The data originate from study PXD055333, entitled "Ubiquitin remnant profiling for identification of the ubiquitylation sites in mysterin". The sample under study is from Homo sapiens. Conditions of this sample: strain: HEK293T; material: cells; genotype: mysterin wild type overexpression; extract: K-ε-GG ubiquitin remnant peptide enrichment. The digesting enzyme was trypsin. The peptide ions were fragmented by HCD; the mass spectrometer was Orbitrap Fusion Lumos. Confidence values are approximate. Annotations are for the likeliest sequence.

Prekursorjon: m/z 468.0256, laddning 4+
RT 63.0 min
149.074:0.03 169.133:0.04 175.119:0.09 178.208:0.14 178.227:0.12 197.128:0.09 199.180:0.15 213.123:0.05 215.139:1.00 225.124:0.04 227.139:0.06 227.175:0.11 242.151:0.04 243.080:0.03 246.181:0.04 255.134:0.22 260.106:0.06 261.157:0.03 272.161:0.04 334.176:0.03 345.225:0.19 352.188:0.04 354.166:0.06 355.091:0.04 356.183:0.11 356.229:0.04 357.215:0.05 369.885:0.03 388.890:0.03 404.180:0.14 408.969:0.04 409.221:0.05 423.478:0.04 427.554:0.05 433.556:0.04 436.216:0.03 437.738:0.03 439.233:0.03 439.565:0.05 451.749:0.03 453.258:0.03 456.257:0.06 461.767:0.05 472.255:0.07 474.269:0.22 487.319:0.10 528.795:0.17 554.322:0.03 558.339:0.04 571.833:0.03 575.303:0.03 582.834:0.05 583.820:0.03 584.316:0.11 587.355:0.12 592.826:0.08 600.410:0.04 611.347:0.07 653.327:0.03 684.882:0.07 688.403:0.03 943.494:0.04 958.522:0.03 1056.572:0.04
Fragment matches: y_4 at 474.269, y_3 at 345.225, a_2 at 199.180, y_5 at 587.355, b_2 at 227.175, y_1 at 175.119, y_4-H2O at 456.257, b_8-NH3^2 at 582.834, b_6-NH3^2 at 461.767, y_6 at 688.403
Plausible peptides: {"ILVK[GG]K[GG]EELTLEGIR": "very low, 35%", "other": "moderate, 65%"}
Observed mass: 1868.073 Da